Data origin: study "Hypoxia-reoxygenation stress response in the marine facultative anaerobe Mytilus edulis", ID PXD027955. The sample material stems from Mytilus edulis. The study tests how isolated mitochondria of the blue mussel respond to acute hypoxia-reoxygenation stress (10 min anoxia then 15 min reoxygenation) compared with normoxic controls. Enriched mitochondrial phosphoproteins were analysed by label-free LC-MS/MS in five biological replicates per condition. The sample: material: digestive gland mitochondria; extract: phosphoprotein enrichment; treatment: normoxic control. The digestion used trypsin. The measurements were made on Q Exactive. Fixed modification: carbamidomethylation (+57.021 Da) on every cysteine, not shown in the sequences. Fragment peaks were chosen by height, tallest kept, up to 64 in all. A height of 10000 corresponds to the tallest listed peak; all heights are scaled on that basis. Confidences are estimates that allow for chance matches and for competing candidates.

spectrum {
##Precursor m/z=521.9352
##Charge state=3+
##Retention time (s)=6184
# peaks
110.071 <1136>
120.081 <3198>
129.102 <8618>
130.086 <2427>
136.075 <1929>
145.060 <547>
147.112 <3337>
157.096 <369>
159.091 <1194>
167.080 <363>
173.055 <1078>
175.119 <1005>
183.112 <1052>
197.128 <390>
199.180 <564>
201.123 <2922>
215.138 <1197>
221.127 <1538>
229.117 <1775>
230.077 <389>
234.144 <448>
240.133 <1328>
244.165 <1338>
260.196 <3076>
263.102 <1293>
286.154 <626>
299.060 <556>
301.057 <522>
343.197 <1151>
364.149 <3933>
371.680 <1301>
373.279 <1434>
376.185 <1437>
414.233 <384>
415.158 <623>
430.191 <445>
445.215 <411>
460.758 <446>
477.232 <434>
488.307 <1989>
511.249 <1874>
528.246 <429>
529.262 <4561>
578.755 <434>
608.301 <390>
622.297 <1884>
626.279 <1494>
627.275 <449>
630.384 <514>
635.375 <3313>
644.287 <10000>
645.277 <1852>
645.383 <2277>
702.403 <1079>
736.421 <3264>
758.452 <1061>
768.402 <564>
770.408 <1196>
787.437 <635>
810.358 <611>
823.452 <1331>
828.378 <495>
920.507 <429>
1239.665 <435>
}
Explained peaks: 147.112 = y1; 260.196 = y2; 373.279 = y3; 488.307 = y4; 635.375 = y5; 736.421 = y6; 823.452 = y7; 920.507 = y8; 460.758 = y8^2; 173.055 = b2; 430.191 = b4; 529.262 = b5; 644.287 = b6; 828.378 = b8; 129.102 = y1-H2O; 130.086 = y1-NH3; 511.249 = b5-H2O; 626.279 = b6-H2O; 810.358 = b8-H2O; 145.060 = a2; 201.123 = int DL-CO; 229.117 = int DL; 263.102 = int FD; 343.197 = int KVD; 364.149 = int TFD; 376.185 = int FDL; 414.233 = int GEKV; 477.232 = int TFDL; 120.081 = Imm-F
Best hit: DGEKVDPSTFDLLK - 0.99
Modifications: none
Error: +0.6 ppm
Bonds covered: 11 of 13
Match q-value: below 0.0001
Taxon: Mytilus edulis
Residues whose order the peaks leave open: D1-G2, E3-K4